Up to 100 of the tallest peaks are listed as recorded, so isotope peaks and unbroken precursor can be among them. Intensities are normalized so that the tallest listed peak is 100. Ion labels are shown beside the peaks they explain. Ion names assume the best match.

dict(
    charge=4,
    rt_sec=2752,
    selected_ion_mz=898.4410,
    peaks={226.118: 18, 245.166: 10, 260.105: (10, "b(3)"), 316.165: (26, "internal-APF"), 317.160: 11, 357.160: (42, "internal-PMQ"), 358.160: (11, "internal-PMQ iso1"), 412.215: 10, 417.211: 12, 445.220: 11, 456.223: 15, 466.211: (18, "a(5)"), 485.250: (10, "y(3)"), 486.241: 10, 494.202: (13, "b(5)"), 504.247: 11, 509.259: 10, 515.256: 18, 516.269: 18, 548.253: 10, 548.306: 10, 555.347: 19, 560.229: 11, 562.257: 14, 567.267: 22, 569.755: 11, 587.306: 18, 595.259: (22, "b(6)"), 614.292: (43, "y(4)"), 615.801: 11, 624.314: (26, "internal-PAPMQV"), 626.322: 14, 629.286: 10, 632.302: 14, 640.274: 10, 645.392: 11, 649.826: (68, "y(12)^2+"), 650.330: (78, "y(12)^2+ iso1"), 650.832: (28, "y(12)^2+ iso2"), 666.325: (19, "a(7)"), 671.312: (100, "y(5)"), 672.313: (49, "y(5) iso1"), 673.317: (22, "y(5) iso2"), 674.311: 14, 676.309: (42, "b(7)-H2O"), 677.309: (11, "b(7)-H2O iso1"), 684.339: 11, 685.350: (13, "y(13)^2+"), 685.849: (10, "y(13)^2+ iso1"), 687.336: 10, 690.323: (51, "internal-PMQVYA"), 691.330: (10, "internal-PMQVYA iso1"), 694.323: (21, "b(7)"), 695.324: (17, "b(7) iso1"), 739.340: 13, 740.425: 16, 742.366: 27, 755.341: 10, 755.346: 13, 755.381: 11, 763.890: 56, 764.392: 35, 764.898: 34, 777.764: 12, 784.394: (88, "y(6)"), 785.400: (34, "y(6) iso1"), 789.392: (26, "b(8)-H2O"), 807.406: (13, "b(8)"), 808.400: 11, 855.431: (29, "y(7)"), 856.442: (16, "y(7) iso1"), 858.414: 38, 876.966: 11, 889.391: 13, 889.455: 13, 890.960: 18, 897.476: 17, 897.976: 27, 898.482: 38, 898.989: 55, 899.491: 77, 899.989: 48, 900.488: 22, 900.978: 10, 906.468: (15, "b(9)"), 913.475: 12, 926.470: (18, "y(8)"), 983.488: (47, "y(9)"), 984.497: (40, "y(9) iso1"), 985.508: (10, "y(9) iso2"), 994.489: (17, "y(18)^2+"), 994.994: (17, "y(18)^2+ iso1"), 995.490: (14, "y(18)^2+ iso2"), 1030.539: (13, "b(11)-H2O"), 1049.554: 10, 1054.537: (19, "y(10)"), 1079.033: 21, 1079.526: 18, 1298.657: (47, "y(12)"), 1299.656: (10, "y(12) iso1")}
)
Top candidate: GAMAYTVIVAANASDPAPMQVYAPFAGAAIGEYFR
Estimated probability: 0.99
Formula: C164H244N40O47S2
Theoretical neutral mass: 3589.7374 Da
Precursor mass error: -0.7 ppm
Matched intensity: 54%
Bond coverage: 17 of 34
Protein match: ATP synthase subunit alpha (atpA, A0A444W1Z4)
Precursor neutral mass: 3589.735 Da
Residues whose order the peaks leave open: G1-M3, A4-Y5, A10-A17, P18-Y22, P24-F25, Y33-R35

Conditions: Species sampled: Flavobacterium sp. F52. Recorded for this sample: strain: DSM2064 (UW101); material: whole cells; medium: minimal A medium with glucose. Protease for the digest: trypsin. The instrument used was Orbitrap Fusion.